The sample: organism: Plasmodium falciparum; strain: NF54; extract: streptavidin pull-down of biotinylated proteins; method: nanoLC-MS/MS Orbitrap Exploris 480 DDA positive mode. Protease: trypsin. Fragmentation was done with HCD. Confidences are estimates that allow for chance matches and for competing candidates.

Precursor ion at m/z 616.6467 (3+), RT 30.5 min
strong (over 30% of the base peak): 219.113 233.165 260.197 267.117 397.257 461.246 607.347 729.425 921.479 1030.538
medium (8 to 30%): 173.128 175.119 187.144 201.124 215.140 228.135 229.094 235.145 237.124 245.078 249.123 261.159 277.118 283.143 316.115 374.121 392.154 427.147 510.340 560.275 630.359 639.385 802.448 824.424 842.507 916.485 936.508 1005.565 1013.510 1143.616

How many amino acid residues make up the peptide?
It has 15 residues.

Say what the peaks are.
260.197 y2 | 397.257 y3 | 510.340 y4 | 639.385 y5 | 802.448 y6 | 916.485 y7 | 1030.538 y8 | 1143.616 y9 | 261.159 b2 | 1013.510 y8-NH3 | 233.165 a2 | 316.115 int(DEA) | 374.121 int(EDE) | 392.154 int(NNY)

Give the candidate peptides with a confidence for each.
IFEDEAINNYELHIK (near certain, 99%)

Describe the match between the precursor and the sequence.
The calculated m/z is 616.6440, so the error is +4.4 ppm.

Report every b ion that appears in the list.
b2.